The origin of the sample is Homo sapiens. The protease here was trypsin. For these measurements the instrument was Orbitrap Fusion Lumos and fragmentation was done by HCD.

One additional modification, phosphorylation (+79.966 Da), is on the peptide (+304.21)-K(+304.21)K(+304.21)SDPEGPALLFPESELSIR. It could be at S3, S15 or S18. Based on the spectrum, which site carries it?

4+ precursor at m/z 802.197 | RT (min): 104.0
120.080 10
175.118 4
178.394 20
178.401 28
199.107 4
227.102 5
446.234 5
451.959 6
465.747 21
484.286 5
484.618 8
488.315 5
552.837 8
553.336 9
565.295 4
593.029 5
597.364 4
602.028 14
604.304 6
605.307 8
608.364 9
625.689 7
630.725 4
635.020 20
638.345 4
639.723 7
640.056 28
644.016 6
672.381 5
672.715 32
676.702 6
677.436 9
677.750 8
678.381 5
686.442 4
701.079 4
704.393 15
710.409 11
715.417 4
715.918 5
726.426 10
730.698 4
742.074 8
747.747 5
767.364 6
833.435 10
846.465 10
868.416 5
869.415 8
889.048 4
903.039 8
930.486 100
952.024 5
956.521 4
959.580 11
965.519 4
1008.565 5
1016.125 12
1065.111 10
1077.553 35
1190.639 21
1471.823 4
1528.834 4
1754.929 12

The site is S3: (+304.21)-K(+304.21)K(+304.21)S(+79.97)DPEGPALLFPESELSIR. A fit to b10³⁺ at 672.715, y8 at 930.486 and y9 at 1077.553 is obtained with S3 and not with S15. For b10³⁺ at 672.715, y8 at 930.486 and y9 at 1077.553, S3 gives a match and placement on S18 gives none.

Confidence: secure
Identified fragments:
930.486 → y8
1077.553 → y9
672.715 → b10³⁺
1190.639 → y10
465.747 → y8²⁺
635.020 → b9³⁺
704.393 → y6
1016.125 → b11-H3PO4²⁺
1754.929 → y16
710.409 → b11³⁺
959.580 → b10-H3PO4²⁺
1065.111 → b11²⁺
726.426 → b4²⁺
833.435 → y7
120.080 → imm F
677.436 → b4-H3PO4²⁺
903.039 → b9-H3PO4²⁺
484.618 → b4³⁺
1008.565 → b10²⁺
952.024 → b9²⁺
227.102 → internal PE
488.315 → y4
199.107 → internal PE-CO
1528.834 → y14
175.118 → y1
1471.823 → y13
565.295 → internal PEGPAL